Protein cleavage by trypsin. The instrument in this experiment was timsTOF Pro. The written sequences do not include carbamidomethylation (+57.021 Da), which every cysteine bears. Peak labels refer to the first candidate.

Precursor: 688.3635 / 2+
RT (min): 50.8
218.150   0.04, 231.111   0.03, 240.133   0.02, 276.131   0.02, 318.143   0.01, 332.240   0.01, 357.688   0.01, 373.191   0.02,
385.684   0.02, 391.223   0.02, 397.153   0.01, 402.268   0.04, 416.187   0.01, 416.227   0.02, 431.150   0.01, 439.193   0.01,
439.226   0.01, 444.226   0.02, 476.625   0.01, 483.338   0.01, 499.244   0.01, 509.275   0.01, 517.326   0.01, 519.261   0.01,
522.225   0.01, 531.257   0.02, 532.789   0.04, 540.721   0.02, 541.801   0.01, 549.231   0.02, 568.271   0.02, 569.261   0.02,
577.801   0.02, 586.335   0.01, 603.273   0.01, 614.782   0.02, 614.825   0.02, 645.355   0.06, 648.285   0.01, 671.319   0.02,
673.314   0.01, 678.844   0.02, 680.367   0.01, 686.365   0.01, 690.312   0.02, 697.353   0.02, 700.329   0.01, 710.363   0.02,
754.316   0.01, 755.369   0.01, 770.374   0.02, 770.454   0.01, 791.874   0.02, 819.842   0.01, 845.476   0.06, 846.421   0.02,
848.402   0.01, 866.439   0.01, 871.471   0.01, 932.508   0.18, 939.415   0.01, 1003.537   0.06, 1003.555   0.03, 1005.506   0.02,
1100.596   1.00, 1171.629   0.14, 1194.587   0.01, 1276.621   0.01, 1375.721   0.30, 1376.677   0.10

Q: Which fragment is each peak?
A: y2 +AK at 218.150, y4 +AI at 402.268, y6 +NE at 645.355, y8 +SI at 845.476, y9 +S at 932.508, y10 +A at 1003.537, y11 +P at 1100.596, y12 +A at 1171.629, y13++ +G at 614.825, b3 +FGA at 276.131, b4 +P at 373.191, b5 +A at 444.226, b6 +S at 531.257, y11-H2O++ at 541.801, y12-NH3++ at 577.801, a5 at 416.227, precursor at 1375.721, int(APA) at 240.133

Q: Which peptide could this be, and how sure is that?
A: FGAPASSINEAIAK - very high